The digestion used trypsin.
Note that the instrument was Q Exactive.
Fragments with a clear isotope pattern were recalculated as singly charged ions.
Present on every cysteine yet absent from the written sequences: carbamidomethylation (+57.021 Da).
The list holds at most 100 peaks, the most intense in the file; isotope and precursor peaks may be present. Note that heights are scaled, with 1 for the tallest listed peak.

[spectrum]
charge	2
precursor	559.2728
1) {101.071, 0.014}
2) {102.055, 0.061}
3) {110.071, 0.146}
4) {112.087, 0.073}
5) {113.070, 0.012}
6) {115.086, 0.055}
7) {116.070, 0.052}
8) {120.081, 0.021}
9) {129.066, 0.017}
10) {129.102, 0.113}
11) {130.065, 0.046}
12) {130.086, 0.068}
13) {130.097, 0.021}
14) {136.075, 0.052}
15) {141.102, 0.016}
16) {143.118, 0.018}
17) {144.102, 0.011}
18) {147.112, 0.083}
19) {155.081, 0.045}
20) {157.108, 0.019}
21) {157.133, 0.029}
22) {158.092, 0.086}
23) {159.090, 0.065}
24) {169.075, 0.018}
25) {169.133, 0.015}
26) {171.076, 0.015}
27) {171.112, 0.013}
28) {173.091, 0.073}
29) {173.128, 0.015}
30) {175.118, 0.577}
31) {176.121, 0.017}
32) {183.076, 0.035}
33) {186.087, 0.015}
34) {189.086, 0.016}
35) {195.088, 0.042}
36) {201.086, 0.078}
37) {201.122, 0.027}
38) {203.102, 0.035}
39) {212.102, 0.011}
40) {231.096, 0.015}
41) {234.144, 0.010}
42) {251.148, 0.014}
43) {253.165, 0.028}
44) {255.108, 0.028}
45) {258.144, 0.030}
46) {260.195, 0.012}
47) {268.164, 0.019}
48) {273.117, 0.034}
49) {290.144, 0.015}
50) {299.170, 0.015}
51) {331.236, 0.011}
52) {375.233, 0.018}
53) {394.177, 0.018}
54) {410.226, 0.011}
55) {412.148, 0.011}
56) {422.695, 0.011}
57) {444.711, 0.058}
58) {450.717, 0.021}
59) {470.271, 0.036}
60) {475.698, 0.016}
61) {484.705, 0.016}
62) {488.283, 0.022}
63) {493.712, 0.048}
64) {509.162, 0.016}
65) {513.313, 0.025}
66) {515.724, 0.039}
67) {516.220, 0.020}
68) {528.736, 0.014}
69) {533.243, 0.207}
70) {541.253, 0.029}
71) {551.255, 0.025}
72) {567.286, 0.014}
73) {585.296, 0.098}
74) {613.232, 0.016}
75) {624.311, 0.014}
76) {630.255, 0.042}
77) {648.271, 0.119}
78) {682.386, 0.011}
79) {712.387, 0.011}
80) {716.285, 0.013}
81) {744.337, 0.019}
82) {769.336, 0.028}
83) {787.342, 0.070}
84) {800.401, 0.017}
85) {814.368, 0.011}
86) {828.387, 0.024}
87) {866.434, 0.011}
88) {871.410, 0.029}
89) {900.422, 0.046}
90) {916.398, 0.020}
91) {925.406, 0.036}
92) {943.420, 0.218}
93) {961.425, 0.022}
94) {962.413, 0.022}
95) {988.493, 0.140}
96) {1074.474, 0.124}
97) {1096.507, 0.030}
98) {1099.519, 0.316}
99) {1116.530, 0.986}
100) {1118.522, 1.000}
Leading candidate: EAIRDGWDR
Confidence: firm, 99%
Share of listed intensity explained: 34%
Cleavages seen: 6 of 8
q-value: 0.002
Observed mass: 1116.531 Da
Order taken from the database: I3-R4, G6-W7
Interpreted peaks: 175.118: y1 | 290.144: y2 | 533.243: y4 | 648.271: y5 | 988.493: y8 | 201.086: b2 | 470.271: b4 | 585.296: b5 | 943.420: b8 | 157.108: y1-H2O | 158.092: y1-NH3 | 273.117: y2-NH3 | 630.255: y5-H2O | 787.342: y6-NH3 | 394.177: y6-NH3++ | 900.422: y7-NH3 | 450.717: y7-NH3++ | 183.076: b2-H2O | 567.286: b5-H2O | 624.311: b6-H2O | 925.406: b8-H2O | 102.055: a1 | 173.091: a2 | 112.087: R-NH3 immonium | 159.090: W immonium | 176.121: y1 isotope